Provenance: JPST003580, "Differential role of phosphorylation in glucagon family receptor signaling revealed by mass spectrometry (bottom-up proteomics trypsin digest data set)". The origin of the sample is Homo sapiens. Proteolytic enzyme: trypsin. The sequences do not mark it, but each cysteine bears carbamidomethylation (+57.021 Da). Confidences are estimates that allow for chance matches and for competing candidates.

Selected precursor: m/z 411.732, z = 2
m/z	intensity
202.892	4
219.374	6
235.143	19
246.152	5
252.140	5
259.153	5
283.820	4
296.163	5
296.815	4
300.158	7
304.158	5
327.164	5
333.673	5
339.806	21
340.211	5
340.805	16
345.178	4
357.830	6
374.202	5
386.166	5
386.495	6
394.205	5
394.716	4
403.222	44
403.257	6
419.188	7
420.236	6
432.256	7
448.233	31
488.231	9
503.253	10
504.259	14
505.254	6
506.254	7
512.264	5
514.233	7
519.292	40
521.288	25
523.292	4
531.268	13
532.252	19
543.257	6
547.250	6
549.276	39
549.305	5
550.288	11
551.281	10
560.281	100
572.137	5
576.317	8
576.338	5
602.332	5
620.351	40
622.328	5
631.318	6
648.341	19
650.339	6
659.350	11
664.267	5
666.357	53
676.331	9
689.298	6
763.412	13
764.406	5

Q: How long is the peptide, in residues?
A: It contains 7 residues.

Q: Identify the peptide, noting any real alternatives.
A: RFSGTVR - very high

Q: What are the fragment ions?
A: y(4) = 432.256; y(5) = 519.292; y(6) = 666.357; b(4) = 448.233; b(5) = 549.276; b(6) = 648.341; b(5)-H2O = 531.268; b(5)-NH3 = 532.252; b(6)-NH3 = 631.318; a(4) = 420.236; a(6) = 620.351; precursor-NH3++ = 403.222; int(SGTV) = 345.178